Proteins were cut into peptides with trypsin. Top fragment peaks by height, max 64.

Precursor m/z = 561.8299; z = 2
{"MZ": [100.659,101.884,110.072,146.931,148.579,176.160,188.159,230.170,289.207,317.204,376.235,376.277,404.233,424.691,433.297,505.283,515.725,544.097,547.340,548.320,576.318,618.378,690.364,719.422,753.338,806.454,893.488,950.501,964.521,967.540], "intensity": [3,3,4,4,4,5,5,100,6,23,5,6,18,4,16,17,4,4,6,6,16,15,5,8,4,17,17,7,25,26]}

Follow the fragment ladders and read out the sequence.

Precursor m/z = 561.8299, charge = 2+, neutral mass = 1121.645 Da.

y series read C-terminus first; origin at water plus a proton (19.018):
y1 376.277: +357.259 = K(+229.16)
y2 433.297: +57.020 = G
y3 547.340: +114.043 = N
y4 618.378: +71.038 = A
y5 719.422: +101.044 = T
y6 806.454: +87.032 = S
Between the last y ion and the whole peptide (MH+): 316.20 = S with the terminal +229.16

b ladder, read from the N-terminal end, beginning with a proton (1.007):
b1 317.204: +316.197 = S with the terminal +229.16
b2 404.233: +87.029 = S
b3 505.283: +101.050 = T
b4 576.318: +71.035 = A
b5 690.364: +114.046 = N
Last b ion to MH+ minus water: 414.28 = a gap consistent with G + K(+229.16)

The peptide assignment is (tmt)-SSTANGK(tmt), for which the calculated mass is 1121.645 Da.

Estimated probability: 99%
Marked peaks:
376.277 y1
433.297 y2
547.340 y3
618.378 y4
719.422 y5
806.454 y6
317.204 b1
404.233 b2
505.283 b3
576.318 b4
690.364 b5
289.207 a1
376.235 a2
548.320 a4
230.170 cleaved tag